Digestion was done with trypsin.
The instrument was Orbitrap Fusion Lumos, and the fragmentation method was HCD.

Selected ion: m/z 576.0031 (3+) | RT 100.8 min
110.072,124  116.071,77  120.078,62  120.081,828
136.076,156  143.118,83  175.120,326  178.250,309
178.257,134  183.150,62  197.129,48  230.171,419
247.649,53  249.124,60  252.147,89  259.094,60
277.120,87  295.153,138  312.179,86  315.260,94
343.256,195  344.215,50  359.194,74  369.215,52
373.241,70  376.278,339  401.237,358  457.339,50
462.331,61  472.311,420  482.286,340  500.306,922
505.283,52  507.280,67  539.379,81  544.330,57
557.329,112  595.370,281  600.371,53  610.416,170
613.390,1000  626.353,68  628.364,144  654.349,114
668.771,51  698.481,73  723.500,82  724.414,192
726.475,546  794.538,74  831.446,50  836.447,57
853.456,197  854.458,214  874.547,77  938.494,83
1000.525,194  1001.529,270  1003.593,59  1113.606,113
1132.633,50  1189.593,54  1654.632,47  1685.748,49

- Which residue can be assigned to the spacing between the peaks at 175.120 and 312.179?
  Difference 137.059, in line with histidine (H) (residue mass 137.059).

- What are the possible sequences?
  [TMT6plex]-GNVLLFEEIGIHR
Confidence in the match: very strong
Not ruled out: none close

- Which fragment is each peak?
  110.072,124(H immonium)  116.071,77(none)  120.078,62(none)  120.081,828(F immonium)
136.076,156(none)  143.118,83(none)  175.120,326(y1)  178.250,309(none)
178.257,134(none)  183.150,62(none)  197.129,48(none)  230.171,419(cleaved tag)
247.649,53(none)  249.124,60(int. FE-CO)  252.147,89(none)  259.094,60(int. EE)
277.120,87(int. FE)  295.153,138(y2-NH3)  312.179,86(y2)  315.260,94(none)
343.256,195(none)  344.215,50(none)  359.194,74(none)  369.215,52(none)
373.241,70(a2)  376.278,339(none)  401.237,358(b2)  457.339,50(none)
462.331,61(none)  472.311,420(a3)  482.286,340(y4)  500.306,922(b3)
505.283,52(none)  507.280,67(none)  539.379,81(none)  544.330,57(none)
557.329,112(none)  595.370,281(y5)  600.371,53(none)  610.416,170(none)
613.390,1000(b4)  626.353,68(none)  628.364,144(none)  654.349,114(none)
668.771,51(none)  698.481,73(a5)  723.500,82(none)  724.414,192(y6)
726.475,546(b5)  794.538,74(none)  831.446,50(none)  836.447,57(none)
853.456,197(y7)  854.458,214(y7 iso1)  874.547,77(none)  938.494,83(none)
1000.525,194(y8)  1001.529,270(none)  1003.593,59(none)  1113.606,113(y9)
1132.633,50(none)  1189.593,54(none)  1654.632,47(none)  1685.748,49(none)